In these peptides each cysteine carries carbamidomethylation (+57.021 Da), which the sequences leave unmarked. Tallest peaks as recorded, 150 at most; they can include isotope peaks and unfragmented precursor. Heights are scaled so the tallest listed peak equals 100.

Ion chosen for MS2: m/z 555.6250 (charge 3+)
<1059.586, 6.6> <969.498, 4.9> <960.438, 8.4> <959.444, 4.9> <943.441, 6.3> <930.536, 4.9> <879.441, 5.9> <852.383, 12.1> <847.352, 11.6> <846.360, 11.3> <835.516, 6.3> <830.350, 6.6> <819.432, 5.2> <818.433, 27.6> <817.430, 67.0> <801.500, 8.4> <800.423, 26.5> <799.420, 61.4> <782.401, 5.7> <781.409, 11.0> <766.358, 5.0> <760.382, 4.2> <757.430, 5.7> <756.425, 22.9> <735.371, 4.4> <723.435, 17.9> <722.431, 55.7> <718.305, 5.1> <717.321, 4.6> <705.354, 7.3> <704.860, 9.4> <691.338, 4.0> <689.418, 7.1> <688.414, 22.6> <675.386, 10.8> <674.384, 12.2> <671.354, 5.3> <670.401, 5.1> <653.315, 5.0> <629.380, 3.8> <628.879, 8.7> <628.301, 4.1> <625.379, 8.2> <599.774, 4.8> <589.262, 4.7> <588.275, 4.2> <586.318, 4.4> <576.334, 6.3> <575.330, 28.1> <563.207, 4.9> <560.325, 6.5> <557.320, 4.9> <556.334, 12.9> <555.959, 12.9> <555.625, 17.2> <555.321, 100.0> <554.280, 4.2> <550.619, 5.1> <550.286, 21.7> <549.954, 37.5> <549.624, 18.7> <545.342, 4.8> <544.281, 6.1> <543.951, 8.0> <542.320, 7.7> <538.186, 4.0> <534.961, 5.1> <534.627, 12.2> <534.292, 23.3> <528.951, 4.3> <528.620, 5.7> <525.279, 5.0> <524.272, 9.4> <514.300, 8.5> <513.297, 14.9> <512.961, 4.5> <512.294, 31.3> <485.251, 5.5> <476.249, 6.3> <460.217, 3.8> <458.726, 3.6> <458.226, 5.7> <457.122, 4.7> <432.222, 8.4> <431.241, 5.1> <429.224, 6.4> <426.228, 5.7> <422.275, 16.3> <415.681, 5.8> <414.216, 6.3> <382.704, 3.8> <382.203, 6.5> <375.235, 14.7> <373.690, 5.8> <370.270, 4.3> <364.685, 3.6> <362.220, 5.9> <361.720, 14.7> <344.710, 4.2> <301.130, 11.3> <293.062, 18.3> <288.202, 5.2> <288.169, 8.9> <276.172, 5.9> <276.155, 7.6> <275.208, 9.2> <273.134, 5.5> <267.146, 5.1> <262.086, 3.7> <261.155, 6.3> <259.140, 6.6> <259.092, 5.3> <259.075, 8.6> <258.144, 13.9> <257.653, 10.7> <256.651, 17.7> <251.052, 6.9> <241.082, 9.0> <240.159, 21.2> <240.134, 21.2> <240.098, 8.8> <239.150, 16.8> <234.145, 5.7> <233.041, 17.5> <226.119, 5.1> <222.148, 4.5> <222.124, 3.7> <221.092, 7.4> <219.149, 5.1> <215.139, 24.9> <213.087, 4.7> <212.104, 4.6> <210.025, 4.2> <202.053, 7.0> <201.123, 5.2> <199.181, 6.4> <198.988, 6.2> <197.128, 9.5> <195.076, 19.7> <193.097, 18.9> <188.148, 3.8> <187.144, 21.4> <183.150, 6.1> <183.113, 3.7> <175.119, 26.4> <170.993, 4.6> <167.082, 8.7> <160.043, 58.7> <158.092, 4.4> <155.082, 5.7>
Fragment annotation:
- y2 +KK, 275.21
- y3 +F, 422.28
- y4 +H(+15.99), 575.33
- y4^2, 288.17
- y5 +I, 688.41
- y5^2, 344.71
- y6 +I, 801.50
- y7 +E, 930.54
- y8 +E, 1059.59
- y11^2 +GYE, 704.86
- y4-H2O, 557.32
- b2-H2O, 239.15
- b2-NH3, 240.13
- b4-NH3, 460.22
- b5-H2O, 588.28
- b5-NH3, 589.26
- b6-H2O, 717.32
- b6-NH3, 718.31
- b7-H2O, 846.36
- b7-NH3, 847.35
- b8-H2O, 959.44
- b8-NH3, 960.44
- parent-H2O^3, 549.62
- parent-NH3^3, 549.95
- parent^3, 555.63
- internal-IH(+15.99)F, 414.22
- internal-H(+15.99)FK, 429.22
- parent-NH3^3 13C, 550.29
- parent-NH3^3 13C2, 550.62
- parent^3 13C, 555.96
- y4 13C, 576.33
- y5 13C, 689.42
Best hit: QKGYEEEIIH(+15.99)FKK (highly likely, 90%)
Modified residues: oxidation on H10
Chemical formula: C76H117N19O23
Precursor error: -2.3 ppm
Intensity explained: 21%
Bond coverage: 8 of 12
Protein match: DNA repair protein RAD50 (RAD50, Q92878)
Position in protein: 1078-1090
Taxon: Homo sapiens
Precursor neutral mass: 1663.853 Da

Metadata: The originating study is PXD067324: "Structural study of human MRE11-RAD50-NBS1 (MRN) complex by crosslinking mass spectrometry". Species of origin: Homo sapiens. Experimental condition: material: purified recombinant MRN complex with ATM and DNA; strain: Expi293F (expression host); treatment: BS3 crosslinking with 80 bp dsDNA, ATP and ATM; extract: in-gel trypsin digest. The protease here was trypsin. Instrument of acquisition: Orbitrap Exploris 480. These are deconvoluted peaks, so an ion of higher charge, the precursor included, can appear at its 1+ m/z.